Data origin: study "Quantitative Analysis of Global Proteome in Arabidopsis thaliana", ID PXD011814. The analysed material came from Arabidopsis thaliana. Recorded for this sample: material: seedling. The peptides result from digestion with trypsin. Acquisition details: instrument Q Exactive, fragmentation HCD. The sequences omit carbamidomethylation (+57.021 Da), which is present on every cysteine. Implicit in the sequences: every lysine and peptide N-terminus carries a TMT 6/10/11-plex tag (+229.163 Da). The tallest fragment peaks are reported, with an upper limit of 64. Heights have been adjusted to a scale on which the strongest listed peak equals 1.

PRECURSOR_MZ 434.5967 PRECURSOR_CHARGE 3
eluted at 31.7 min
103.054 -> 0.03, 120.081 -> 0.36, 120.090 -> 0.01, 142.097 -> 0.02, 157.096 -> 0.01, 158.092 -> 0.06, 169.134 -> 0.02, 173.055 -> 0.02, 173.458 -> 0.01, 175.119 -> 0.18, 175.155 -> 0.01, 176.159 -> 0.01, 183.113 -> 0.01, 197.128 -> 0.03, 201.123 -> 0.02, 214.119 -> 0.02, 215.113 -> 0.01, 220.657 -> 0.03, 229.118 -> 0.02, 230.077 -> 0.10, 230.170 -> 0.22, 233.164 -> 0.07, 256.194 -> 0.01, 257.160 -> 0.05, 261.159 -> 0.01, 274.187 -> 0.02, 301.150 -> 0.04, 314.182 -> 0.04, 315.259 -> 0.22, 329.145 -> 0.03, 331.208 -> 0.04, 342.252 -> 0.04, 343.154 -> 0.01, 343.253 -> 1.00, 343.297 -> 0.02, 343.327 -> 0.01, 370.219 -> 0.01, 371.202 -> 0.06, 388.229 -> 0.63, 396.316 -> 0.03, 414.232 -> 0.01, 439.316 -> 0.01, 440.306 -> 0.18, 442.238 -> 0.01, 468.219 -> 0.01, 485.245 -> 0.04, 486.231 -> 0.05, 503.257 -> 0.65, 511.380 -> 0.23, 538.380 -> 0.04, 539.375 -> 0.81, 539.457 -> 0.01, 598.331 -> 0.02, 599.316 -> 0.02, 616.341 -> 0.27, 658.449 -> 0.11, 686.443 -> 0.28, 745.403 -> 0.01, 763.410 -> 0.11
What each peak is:
mz,ion
120.081,imm. F
157.096,internal GV
158.092,y1-NH3
169.134,internal PV-CO
173.055,internal DG
175.119,y1
197.128,internal PV
201.123,internal LD-CO
214.119,internal GGV
229.118,internal LD
230.077,internal DGG
230.170,tag ion
233.164,internal FL-CO
257.160,y2-NH3
261.159,internal FL
274.187,y2
314.182,y3-NH3
315.259,a1
329.145,internal DGGV
331.208,y3
343.253,b1
370.219,y4-H2O
371.202,y4-NH3
388.229,y4
440.306,b2
485.245,y5-H2O
486.231,y5-NH3
503.257,y5
511.380,a3
539.375,b3
598.331,y6-H2O
599.316,y6-NH3
616.341,y6
658.449,a4
686.443,b4
745.403,y7-H2O
763.410,y7
Assignment: IPVFLDGGVR - 0.99
Calculated mass: 1300.7706 Da; Precursor mass error: -1.8 ppm; Backbone bonds with an ion: 9 of 9; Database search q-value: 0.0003; Observed mass: 1300.768 Da; Residues whose order the peaks leave open: none